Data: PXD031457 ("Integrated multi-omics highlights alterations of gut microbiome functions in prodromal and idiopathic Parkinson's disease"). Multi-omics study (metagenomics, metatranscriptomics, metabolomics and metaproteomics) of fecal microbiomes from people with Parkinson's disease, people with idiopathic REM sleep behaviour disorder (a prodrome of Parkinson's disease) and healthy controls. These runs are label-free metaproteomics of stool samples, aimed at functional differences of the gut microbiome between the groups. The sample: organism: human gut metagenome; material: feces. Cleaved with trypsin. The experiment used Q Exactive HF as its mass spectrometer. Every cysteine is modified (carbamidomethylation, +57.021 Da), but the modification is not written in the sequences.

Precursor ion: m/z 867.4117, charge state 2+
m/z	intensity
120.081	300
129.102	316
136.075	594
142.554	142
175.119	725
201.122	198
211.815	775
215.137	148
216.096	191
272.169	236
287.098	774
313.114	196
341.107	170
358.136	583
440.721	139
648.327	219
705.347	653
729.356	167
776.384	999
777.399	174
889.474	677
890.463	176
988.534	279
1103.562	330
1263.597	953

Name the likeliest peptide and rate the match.
GNDAICDVIAGGTLSDR [0.99]

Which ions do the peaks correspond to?
175.119 is y1; 201.122 is int LS; 215.137 is int TL; 216.096 is int GGT; 287.098 is b3; 341.107 is b4-NH3; 358.136 is b4; 648.327 is y6; 705.347 is y7; 776.384 is y8; 777.399 is y8 isotope; 889.474 is y9; 890.463 is y9 isotope; 988.534 is y10; 1103.562 is y11; 1263.597 is y12